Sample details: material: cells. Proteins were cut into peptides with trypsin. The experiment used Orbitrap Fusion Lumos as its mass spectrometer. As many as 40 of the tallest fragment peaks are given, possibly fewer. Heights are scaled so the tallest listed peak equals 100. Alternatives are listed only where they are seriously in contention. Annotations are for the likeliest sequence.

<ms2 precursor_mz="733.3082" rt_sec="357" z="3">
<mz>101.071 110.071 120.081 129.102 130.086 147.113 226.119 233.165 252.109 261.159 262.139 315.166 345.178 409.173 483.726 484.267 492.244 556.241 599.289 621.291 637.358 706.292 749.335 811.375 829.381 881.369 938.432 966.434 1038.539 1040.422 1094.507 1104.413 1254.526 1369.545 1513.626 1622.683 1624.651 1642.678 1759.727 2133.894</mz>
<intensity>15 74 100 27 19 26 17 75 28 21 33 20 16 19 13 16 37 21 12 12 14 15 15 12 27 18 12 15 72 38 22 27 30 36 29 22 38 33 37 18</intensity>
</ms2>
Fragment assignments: {"120.081": "immonium F", "233.165": "a2", "110.071": "immonium H", "1624.651": "b13-H2O", "492.244": "y4-CH4SO", "1369.545": "y10", "1642.678": "b13", "262.139": "y2", "1254.526": "b10", "1513.626": "b12", "252.109": "internal NH", "829.381": "b7", "129.102": "y1-H2O", "1104.413": "y8", "147.113": "y1", "1094.507": "b9", "556.241": "y4", "261.159": "b2", "130.086": "y1-NH3", "409.173": "y3", "345.178": "y3-CH4SO", "101.071": "immonium Q", "966.434": "b8", "483.726": "b8(2+)", "599.289": "b5", "811.375": "b7-H2O"}
Sequence: FLNHSTEHQC[Carbamidomethyl]MQEFM[Oxidation]DK (0.98)
PTMs: carbamidomethylation on C10 and oxidation on M15; Precursor mass error: +0.0 ppm; Explained intensity: 71%; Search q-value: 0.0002; Precursor neutral mass: 2196.903 Da